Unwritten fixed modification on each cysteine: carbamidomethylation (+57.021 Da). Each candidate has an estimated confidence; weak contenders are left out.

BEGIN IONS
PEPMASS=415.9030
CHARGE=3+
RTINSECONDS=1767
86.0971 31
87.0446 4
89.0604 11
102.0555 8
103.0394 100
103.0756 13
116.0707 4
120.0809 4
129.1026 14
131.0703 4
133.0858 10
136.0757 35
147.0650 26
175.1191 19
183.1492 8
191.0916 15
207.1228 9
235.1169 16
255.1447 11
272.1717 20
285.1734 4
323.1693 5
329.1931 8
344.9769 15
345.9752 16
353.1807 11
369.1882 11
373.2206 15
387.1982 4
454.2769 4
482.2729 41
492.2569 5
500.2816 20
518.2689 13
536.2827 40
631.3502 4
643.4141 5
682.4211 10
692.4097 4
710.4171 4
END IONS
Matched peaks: y1 = 175.12, y2 = 272.17, y3 = 373.22, y4 = 536.28, b3 = 387.20, b4 = 500.28, b6 = 710.42, y2-NH3 = 255.14, y4-H2O = 518.27, y5-H2O = 631.35, b3-H2O = 369.19, b4-H2O = 482.27, b6-H2O = 692.41, a1 = 102.06, a6 = 682.42, imm. L/I = 86.10, imm. Y = 136.08
Putative peptide: ETRLPIYTPR [firm, 99%]
Modified residues: none
Chemical formula: C56H92N16O16
Theoretical neutral mass: 1244.6877 Da
Precursor error: -0.4 ppm
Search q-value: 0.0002
Organism: Caulobacter vibrioides
Observed mass: 1244.687 Da

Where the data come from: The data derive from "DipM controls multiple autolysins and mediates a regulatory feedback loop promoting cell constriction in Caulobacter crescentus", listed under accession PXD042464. The sample originates from Caulobacter vibrioides. Sample conditions: strain: NA1000 derivative; material: cells; extract: anti-FLAG co-immunoprecipitation after formaldehyde crosslinking. The protease here was trypsin. These are HCD spectra acquired on Q Exactive Plus.